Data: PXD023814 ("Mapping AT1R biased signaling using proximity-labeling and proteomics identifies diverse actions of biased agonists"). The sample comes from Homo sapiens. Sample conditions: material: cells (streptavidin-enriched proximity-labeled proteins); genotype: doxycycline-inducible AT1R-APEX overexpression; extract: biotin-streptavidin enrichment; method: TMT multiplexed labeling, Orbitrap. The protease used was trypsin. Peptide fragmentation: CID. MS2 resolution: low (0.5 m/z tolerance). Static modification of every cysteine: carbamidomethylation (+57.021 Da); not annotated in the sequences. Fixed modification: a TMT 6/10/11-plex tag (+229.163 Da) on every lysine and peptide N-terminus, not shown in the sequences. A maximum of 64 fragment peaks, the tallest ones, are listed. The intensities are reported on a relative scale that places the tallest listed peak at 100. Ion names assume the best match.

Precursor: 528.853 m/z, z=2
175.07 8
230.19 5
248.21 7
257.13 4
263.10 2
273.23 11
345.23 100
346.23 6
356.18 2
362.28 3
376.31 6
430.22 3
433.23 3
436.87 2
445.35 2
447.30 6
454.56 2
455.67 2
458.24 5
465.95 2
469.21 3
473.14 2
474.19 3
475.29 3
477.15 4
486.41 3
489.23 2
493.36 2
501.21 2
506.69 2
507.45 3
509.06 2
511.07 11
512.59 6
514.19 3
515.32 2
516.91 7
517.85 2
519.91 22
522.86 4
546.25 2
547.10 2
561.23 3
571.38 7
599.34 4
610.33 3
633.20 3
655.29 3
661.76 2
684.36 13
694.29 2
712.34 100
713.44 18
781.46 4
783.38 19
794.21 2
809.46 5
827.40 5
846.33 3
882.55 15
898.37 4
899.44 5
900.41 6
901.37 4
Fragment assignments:
712.34 y_6
345.23 b_1
519.91 prec-H2O^2+
783.38 b_5
713.44 y_6 isotope
882.55 b_6
684.36 b_4
175.07 y_1
571.38 b_3
458.24 b_2
257.13 y_2-NH3
599.34 y_5
486.41 y_4
430.22 a_2
356.18 y_3-NH3
Proposed peptide: N[+0.9840]LILVVR (0.99)
Modifications: deamidation on N1
Formula: C46[13C]4H90N11[15N]O12
Calculated monoisotopic mass: 1055.6906 Da
Bond coverage: 6 of 6
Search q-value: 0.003
Species: Homo sapiens
Residues whose order the peaks leave open: none